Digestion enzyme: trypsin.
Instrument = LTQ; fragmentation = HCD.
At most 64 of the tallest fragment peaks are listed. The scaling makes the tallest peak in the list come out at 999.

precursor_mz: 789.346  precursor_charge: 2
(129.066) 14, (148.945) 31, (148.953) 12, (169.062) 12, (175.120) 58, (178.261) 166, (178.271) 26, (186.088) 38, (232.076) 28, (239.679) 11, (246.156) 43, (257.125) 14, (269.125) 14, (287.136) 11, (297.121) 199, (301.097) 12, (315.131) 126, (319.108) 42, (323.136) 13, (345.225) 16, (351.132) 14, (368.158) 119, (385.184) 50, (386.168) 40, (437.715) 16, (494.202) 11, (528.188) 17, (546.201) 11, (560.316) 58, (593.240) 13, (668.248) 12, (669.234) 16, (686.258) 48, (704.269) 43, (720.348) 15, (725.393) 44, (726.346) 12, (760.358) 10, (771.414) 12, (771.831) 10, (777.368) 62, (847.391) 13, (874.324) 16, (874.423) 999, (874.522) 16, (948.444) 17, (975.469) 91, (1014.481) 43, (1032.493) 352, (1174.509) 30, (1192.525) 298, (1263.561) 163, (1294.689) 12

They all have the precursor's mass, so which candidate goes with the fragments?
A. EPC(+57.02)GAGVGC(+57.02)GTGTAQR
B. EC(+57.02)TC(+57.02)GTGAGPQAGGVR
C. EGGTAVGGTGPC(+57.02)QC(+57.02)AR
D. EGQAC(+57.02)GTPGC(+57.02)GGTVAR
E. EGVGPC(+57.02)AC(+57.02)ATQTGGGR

D, namely EGQAC(+57.02)GTPGC(+57.02)GGTVAR.

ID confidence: 99%
Assigned peaks: 169.062 = b2-H2O | 175.120 = y1 | 186.088 = internal-GQ | 232.076 = internal-AC(+57.02) | 246.156 = y2 | 257.125 = internal-GQA | 287.136 = a3 | 297.121 = b3-H2O | 301.097 = internal-C(+57.02)GT-H2O | 315.131 = b3 | 319.108 = internal-C(+57.02)GT | 345.225 = y3 | 368.158 = b4-H2O | 386.168 = b4 | 437.715 = y9 2+ | 528.188 = b5-H2O | 546.201 = b5 | 560.316 = y6 | 686.258 = b7-H2O | 704.269 = b7 | 720.348 = y7 | 777.368 = y8 | 874.423 = y9 | 975.469 = y10 | 1014.481 = y11-H2O | 1032.493 = y11 | 1174.509 = y12-H2O | 1192.525 = y12 | 1263.561 = y13